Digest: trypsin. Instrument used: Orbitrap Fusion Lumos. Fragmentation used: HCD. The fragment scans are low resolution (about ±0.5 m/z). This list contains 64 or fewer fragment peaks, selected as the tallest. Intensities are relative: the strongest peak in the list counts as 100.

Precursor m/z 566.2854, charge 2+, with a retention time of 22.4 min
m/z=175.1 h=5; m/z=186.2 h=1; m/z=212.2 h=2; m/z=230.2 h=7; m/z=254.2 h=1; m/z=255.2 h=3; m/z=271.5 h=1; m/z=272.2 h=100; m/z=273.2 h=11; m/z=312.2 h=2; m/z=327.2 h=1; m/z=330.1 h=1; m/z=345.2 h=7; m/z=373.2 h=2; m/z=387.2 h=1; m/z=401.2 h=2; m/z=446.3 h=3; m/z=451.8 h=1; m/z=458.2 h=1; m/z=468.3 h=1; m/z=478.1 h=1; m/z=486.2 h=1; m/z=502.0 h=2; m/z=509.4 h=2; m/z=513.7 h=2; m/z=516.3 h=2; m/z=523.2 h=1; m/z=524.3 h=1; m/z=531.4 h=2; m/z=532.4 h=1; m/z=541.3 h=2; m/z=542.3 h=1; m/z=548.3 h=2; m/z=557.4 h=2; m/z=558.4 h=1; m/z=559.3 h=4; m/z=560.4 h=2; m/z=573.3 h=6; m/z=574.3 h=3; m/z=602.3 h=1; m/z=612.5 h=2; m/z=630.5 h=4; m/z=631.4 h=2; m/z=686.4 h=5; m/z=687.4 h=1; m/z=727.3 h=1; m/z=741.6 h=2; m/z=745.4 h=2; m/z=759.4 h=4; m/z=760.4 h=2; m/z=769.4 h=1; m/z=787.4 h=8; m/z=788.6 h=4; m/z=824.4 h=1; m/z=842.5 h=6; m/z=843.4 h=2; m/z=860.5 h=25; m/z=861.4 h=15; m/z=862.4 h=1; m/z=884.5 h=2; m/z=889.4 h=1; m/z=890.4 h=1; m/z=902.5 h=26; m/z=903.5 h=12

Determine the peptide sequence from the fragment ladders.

The precursor's neutral mass is 1130.556 Da, given m/z 566.2854 and charge 2+.

y ions read from the C-terminal end; the starting point is water plus a proton (19.018):
y1 175.1: +156.1 = R
y2 272.2: +97.1 = P
y(n) 573.3: +301.1 = a gap, perhaps D + W
y(n) 686.4: +113.1 = L/I
y(n) 787.4: +101.0 = T
y(n) 902.5: +115.1 = D
MH+ minus the last y ion: 229.1 = a gap, perhaps D + N, or K/Q + T

b series, read from the N-terminus, beginning at a proton (1.007):
b2 230.2: +229.2 = a gap, perhaps D + N, or K/Q + T
b3 345.2: +115.0 = D
b4 446.3: +101.1 = T
b5 559.3: +113.0 = L/I
b6 630.5: +71.2 = A
b8 860.5: +230.0 = a gap, perhaps D + D, or E + T, or M + V
From the last b ion to the whole peptide (MH+ - H2O): 253.1 = a gap, perhaps P + R

From these steps alone: [gap 229.2]DTLA[gap 230.0]PR. L = Leu or Ile.

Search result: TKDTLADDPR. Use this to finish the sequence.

TK weighs 229.143, for the gap of 229.2.
DD weighs 230.054, for the gap of 230.0.
The whole peptide comes to 1130.557 Da, against 1130.556 measured.

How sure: 0.99
Matched peaks: 272.2 = y2; 902.5 = y8; 860.5 = b8; 861.4 = b8 iso1; 903.5 = y8 iso1; 787.4 = y7; 345.2 = b3; 230.2 = b2; 573.3 = y5; 842.5 = b8-H2O; 175.1 = y1; 686.4 = y6; 788.6 = y7 iso1; 630.5 = b6; 559.3 = b5; 446.3 = b4; 255.2 = y2-NH3; 557.4 = p-H2O++; 212.2 = b2-H2O; 531.4 = a5; 541.3 = b5-H2O; 560.4 = b5 iso1; 631.4 = b6 iso1; 687.4 = y6 iso1